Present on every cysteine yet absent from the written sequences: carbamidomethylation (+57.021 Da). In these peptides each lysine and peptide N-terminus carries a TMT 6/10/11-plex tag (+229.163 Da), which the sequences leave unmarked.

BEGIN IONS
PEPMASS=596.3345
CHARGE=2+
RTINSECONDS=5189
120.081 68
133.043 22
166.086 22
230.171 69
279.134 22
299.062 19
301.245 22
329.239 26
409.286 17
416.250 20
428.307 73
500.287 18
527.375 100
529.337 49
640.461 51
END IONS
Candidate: VVVLPECF - almost certain
PTMs: only the fixed ones | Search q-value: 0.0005 | Protein: Omega-amidase NIT2 (nit2, Q4VBV9) | Protein's organism: Danio rerio | Measured neutral mass: 1190.654 Da | Residues whose order the peaks leave open: P5-C7
Interpreted peaks: y1+ at 166.086; b1+ at 329.239; b2+ at 428.307; b3+ at 527.375; b4+ at 640.461; a1+ at 301.245; immonium F at 120.081; immonium C(cam) at 133.043; intact tag at 230.171

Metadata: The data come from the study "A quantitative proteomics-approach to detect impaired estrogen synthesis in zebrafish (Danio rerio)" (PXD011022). The sample comes from Danio rerio. Sample details: material: liver; time: 21 days exposure. The enzyme used for digestion was trypsin. Acquisition was done on Q Exactive.